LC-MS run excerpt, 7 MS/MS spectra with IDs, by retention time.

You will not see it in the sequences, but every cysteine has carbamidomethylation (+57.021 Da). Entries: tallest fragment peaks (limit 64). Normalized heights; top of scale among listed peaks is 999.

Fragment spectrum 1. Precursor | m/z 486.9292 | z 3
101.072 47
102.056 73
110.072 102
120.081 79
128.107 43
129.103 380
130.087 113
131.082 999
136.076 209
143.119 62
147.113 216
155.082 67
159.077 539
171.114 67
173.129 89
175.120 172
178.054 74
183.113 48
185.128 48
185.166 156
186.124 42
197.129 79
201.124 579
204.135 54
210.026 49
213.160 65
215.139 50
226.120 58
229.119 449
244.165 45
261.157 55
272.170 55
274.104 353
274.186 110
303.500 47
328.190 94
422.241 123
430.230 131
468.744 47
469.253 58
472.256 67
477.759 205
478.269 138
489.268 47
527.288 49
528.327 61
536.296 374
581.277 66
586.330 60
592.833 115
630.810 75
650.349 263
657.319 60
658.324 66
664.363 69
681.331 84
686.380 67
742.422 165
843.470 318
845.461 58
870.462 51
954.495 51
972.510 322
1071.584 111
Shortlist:
1. SAEVVETGVRPGEK picked at isotope +1 | high, 98%
Monoisotopic mass: 1456.7522 Da
Matched intensity: 63%
Neutral mass: 1457.766 Da (M+1 peak)
Identified fragments: {"y1 +K": 147.113, "y4 +PGE": 430.230, "y5 +R": 586.330, "y7 +GV": 742.422, "y8 +T": 843.470, "y8^2": 422.241, "y9 +E": 972.510, "y10 +V": 1071.584, "y10^2": 536.296, "y12^2 +EV": 650.349, "b2 +SA": 159.077, "y1-H2O": 129.103, "y1-NH3": 130.087, "y9-H2O": 954.495, "y9-H2O^2": 477.759, "y10-H2O^2": 527.288, "a2": 131.082, "int. PG": 155.082, "int. EV-CO": 201.124, "int. EV": 229.119, "int. EVV": 328.190, "immonium E": 102.056}

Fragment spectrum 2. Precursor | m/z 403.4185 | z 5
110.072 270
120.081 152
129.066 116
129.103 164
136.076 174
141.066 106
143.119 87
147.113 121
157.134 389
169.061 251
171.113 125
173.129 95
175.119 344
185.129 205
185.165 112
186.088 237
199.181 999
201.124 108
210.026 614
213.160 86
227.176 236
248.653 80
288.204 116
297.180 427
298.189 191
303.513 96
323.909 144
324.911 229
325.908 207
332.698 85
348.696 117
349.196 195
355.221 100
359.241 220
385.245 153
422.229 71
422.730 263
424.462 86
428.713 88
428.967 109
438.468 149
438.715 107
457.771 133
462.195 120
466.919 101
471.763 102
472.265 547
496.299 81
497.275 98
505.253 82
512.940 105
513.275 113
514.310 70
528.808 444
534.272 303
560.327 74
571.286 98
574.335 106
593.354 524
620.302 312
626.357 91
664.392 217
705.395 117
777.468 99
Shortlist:
1. LIGQSDM(ox)SHIHIAPHALR picked at isotope +1 | high, 98%
Monoisotopic mass: 2011.0422 Da
Matched intensity: 37%
Neutral mass: 2012.056 Da (M+1 peak)
Identified fragments: {"y1 +R": 175.119, "y2 +L": 288.204, "y3 +A": 359.241, "y4 +H": 496.299, "y4^2": 248.653, "y5 +P": 593.354, "y5^2": 297.180, "y6 +A": 664.392, "y6^2": 332.698, "y7 +I": 777.468, "y8^2 +H": 457.771, "y9^2 +I": 514.310, "y11^2 +SH": 626.357, "y12^3 +M(ox)": 466.919, "y14^3 +SD": 534.272, "b2 +LI": 227.176, "y10-NH3^2": 574.335, "a2": 199.181, "immonium H": 110.072}

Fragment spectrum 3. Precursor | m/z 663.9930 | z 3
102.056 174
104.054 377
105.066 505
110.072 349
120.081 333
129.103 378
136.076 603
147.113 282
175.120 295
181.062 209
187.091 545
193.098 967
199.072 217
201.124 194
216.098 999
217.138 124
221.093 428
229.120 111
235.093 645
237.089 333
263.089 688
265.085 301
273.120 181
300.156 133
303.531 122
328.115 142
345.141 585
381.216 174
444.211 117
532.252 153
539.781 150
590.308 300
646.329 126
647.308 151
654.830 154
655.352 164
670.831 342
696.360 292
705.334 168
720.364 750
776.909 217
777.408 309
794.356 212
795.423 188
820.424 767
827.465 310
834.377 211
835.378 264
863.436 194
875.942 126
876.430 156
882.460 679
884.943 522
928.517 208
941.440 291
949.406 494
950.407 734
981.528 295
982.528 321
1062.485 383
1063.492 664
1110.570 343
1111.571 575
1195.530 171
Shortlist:
1. GYESIVFDRGGYLYHGR picked at isotope +1 | fairly high, 90%
Monoisotopic mass: 1987.9541 Da
Matched intensity: 30%
Neutral mass: 1988.957 Da (M+1 peak)
Identified fragments: {"y1 +R": 175.120, "y9^2": 539.781, "y11^2 +FD": 670.831, "y12^2 +V": 720.364, "y13^2 +I": 776.909, "y14^2 +S": 820.424, "y15^2 +E": 884.943, "b2 +GY": 221.093, "y15-H2O^2": 875.942, "y15-NH3^2": 876.430, "a2": 193.098, "immonium E": 102.056, "immonium H": 110.072, "immonium F": 120.081, "immonium Y": 136.076, "y13^2 13C": 777.408}

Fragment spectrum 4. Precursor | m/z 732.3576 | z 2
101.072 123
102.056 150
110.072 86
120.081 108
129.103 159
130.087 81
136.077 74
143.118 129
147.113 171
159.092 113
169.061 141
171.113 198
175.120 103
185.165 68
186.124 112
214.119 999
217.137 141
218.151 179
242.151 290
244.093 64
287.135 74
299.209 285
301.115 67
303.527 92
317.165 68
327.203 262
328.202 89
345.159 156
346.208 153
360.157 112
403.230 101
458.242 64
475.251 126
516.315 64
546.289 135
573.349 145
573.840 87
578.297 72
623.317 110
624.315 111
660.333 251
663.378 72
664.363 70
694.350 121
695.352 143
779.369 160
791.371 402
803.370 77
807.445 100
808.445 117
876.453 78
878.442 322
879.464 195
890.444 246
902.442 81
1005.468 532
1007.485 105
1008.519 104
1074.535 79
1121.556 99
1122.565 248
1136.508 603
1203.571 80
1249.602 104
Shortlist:
1. GGVIMDVMNAEQAK picked at isotope +1 | high, 99%
Monoisotopic mass: 1461.6956 Da
Matched intensity: 53%
Neutral mass: 1462.701 Da (M+1 peak)
Identified fragments: {"y1 +K": 147.113, "y2 +A": 218.151, "y3 +Q": 346.208, "y4 +E": 475.251, "y5 +A": 546.289, "y6 +N": 660.333, "y7 +M": 791.371, "y8 +V": 890.444, "y9 +D": 1005.468, "y10 +M": 1136.508, "y11 +I": 1249.602, "b3 +GGV": 214.119, "b4 +I": 327.203, "b5 +M": 458.242, "b8 +DVM": 803.370, "y1-H2O": 129.103, "y1-NH3": 130.087, "a3": 186.124, "a4": 299.209, "int. VMN": 345.159, "int. IMD": 360.157, "immonium Q": 101.072, "immonium E": 102.056}

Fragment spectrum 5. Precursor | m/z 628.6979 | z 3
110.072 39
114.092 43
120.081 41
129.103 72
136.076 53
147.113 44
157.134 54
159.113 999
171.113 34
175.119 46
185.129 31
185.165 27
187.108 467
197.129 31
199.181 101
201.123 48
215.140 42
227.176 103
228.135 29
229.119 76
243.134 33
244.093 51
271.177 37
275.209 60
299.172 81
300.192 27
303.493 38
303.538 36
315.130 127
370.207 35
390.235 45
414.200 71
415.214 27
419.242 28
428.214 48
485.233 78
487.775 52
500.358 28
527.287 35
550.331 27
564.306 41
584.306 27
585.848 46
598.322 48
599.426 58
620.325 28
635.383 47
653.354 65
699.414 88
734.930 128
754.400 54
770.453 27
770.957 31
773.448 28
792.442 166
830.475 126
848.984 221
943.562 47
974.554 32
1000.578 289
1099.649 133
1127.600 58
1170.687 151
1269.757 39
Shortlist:
1. SVLDAGAVAVGLGGNLVDKK picked at isotope +1 | high, 99%
Monoisotopic mass: 1882.0524 Da
Matched intensity: 70%
Neutral mass: 1883.072 Da (M+1 peak)
Identified fragments: {"y1 +K": 147.113, "y2 +K": 275.209, "y3 +D": 390.235, "y7": 773.448, "y8 +G": 830.475, "y9 +L": 943.562, "y10 +G": 1000.578, "y11 +V": 1099.649, "y11^2": 550.331, "y12 +A": 1170.687, "y12^2": 585.848, "y13 +V": 1269.757, "y13^2": 635.383, "y15^2 +GA": 699.414, "y16^2 +A": 734.930, "y17^2 +D": 792.442, "y18^2 +L": 848.984, "b2 +SV": 187.108, "b3 +L": 300.192, "b4 +D": 415.214, "y1-H2O": 129.103, "a2": 159.113, "int. AV": 171.113, "int. LD-CO": 201.123, "int. NL": 228.135, "int. LD": 229.119, "int. DAG": 244.093, "int. AGAV": 299.172, "int. DAGA": 315.130}

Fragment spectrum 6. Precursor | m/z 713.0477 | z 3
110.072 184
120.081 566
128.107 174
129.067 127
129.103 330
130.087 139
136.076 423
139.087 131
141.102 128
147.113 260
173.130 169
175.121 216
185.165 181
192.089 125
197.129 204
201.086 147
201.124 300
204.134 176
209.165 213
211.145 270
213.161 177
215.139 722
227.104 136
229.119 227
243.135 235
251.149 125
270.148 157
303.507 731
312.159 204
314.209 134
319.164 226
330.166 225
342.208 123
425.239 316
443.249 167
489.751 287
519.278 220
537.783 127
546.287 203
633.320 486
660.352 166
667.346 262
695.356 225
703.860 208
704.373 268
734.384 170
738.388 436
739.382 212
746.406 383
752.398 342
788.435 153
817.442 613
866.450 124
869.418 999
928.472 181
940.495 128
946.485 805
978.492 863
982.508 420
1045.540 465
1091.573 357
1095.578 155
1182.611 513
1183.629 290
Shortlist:
1. IHLETTGPEIVEAINSLDGK picked at isotope +1 | high, 99%
Monoisotopic mass: 2135.1110 Da
Matched intensity: 38%
Neutral mass: 2136.121 Da (M+1 peak)
Identified fragments: {"y1 +K": 147.113, "y2 +G": 204.134, "y3 +D": 319.164, "y5 +SL": 519.278, "y6 +N": 633.320, "y7 +I": 746.406, "y8 +A": 817.442, "y9 +E": 946.485, "y10 +V": 1045.540, "b2 +IH": 251.149, "b7": 752.398, "b9 +PE": 978.492, "b9^2": 489.751, "b10 +I": 1091.573, "b10^2": 546.287, "b12^2 +VE": 660.352, "y1-H2O": 129.103, "y1-NH3": 130.087, "y9-H2O": 928.472, "b7-H2O": 734.384, "immonium H": 110.072}

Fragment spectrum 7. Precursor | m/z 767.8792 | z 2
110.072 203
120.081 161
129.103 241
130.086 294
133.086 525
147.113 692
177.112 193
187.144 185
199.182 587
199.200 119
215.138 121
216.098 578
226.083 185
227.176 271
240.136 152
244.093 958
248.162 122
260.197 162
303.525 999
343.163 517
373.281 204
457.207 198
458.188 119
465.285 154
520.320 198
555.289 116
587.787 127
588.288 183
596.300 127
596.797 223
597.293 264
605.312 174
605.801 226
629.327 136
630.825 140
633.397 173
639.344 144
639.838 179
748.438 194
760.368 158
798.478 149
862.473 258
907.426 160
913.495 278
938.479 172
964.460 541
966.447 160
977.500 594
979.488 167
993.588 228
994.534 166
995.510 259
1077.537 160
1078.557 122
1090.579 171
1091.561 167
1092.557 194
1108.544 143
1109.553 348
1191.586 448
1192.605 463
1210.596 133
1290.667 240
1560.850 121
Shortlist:
1. NEVNLGFMSFFTK picked at isotope +1 | high, 99%
Monoisotopic mass: 1532.7334 Da
Matched intensity: 39%
Neutral mass: 1533.744 Da (M+1 peak)
Identified fragments: {"y1 +K": 147.113, "y2 +T": 248.162, "y5 +SFF": 629.327, "y6 +M": 760.368, "y7 +F": 907.426, "y8 +G": 964.460, "y9 +L": 1077.537, "y10 +N": 1191.586, "y10^2": 596.300, "y11 +V": 1290.667, "b2 +NE": 244.093, "b3 +V": 343.163, "b4 +N": 457.207, "y1-H2O": 129.103, "y1-NH3": 130.086, "y10-NH3^2": 587.787, "b2-H2O": 226.083, "a2": 216.098, "immonium F": 120.081, "y10-NH3^2 13C": 588.288, "y10^2 13C": 596.797}

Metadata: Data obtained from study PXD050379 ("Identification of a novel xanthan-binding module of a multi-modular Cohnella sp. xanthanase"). Derived from Cohnella sp. Recorded for this sample: strain: 56 VKM B-36720; genome: JAZDQE000000000; material: culture supernatant (secretome); extract: in-gel tryptic digest. Cleaved with trypsin. Mass spectrometer Q Exactive HF, fragmentation HCD.